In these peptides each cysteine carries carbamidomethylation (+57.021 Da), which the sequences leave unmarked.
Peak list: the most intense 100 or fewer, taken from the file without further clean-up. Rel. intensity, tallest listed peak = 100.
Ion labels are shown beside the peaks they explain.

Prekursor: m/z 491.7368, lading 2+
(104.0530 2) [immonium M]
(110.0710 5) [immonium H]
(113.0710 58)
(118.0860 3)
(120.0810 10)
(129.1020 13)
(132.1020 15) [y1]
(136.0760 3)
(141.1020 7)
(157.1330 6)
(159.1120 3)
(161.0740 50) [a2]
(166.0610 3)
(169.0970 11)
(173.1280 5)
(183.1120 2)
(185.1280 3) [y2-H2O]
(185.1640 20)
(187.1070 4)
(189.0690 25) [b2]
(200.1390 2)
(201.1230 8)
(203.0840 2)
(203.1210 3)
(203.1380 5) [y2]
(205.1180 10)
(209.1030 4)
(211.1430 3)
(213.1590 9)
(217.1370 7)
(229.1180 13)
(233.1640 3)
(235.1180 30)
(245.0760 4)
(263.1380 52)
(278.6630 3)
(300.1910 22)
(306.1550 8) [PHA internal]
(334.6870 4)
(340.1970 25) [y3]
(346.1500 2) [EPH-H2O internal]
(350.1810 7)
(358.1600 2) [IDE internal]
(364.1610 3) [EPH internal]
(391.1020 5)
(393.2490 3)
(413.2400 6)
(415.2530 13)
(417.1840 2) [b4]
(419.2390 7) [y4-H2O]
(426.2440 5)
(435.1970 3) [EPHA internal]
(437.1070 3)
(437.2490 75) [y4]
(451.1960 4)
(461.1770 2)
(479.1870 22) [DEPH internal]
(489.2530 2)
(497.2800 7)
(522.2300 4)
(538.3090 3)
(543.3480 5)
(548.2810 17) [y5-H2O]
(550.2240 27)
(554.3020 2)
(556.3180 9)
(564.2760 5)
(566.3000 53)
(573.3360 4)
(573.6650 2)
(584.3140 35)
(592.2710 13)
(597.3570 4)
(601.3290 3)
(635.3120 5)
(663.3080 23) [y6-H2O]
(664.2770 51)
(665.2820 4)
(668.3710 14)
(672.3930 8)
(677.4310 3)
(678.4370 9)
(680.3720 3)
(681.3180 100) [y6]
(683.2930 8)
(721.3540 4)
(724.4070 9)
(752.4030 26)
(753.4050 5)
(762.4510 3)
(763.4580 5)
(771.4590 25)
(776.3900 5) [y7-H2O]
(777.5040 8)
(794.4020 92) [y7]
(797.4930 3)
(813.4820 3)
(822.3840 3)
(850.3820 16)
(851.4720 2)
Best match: GMIDEPHAI, 99%
Precursor mass error: +0.1 ppm | Bonds covered: 7 of 8 | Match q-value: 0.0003 | Source protein: Prolow-density lipoprotein receptor-related protein 1 (LRP1, Q07954) | Residues whose order the peaks leave open: G1-M2

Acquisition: Conditions of this sample: organism: Homo sapiens infected with Mycobacterium bovis BCG; strain: THP-1; material: macrophage-like cells (PMA-differentiated); treatment: infection with BCG-GFP; extract: HLA class I-bound peptides (W6/32 immunoprecipitation); fraction: pooled odd HPLC fractions. Peptides analyzed as is, no protease digest. Which instrument? Orbitrap Fusion Lumos.